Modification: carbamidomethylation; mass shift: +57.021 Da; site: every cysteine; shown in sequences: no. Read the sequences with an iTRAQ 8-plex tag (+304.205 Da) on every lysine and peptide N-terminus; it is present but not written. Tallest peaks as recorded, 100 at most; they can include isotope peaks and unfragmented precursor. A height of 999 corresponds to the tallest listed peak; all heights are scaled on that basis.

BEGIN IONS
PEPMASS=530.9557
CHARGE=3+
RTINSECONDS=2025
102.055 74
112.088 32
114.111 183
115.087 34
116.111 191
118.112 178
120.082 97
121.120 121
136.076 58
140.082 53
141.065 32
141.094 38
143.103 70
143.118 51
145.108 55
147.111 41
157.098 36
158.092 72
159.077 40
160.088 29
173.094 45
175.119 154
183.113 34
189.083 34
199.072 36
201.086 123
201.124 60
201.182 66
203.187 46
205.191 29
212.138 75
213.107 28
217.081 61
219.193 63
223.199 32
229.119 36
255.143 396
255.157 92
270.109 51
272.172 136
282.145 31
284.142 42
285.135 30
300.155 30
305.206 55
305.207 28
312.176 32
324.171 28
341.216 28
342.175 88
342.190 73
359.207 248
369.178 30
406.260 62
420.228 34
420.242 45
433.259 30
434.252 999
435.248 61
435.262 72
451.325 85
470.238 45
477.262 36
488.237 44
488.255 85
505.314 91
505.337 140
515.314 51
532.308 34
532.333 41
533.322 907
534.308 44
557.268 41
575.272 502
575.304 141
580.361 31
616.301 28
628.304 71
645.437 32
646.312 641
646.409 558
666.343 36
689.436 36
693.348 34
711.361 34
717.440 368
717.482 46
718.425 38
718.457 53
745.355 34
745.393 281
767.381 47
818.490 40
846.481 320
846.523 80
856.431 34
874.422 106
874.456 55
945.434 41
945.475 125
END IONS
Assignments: b1 434.252 | b2 533.322 | y6 646.312 | b3 646.409 | y5 575.272 | y2-NH3 255.143 | b4 717.440 | b5 846.481 | y7 745.393 | y3 359.207 | reporter ion 116.111 | reporter ion 114.111 | reporter ion 118.112 | y1 175.119 | a2 505.337 | y2 272.172 | y9 945.475 | int(AE) 201.086 | reporter ion 121.120 | y8 874.422 | y3-NH3 342.175 | y4 488.255 | E immonium 102.055 | y1-NH3 158.092 | y6-H2O 628.304 | a1 406.260 | int(SE) 217.081 | int(EV-CO) 201.124 | b2-H2O 515.314 | y4-H2O 470.238 | int(AE-CO) 173.094 | y5-H2O 557.268 | int(AS) 159.077 | a5 818.490 | int(SE-H2O) 199.072 | int(EV) 229.119 | y8-H2O 856.431 | R-NH3 immonium 112.088 | int(AS-H2O) 141.065 | int(AEV-H2O) 282.145 | int(AEV) 300.155
ID: EVLAEVASESPR (almost certain, 99%)
Mods: only the fixed ones
Formula: C61[13C]7H115N18[15N]O24
Precursor error: -7.2 ppm
Cleavages seen: 11 of 11
Neutral mass: 1589.845 Da
Order taken from the database: none

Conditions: The biological source of the sample is Felis catus. The sample: time: 7 days post-infection. Protease for the digest: trypsin. Instrument = TripleTOF 5600.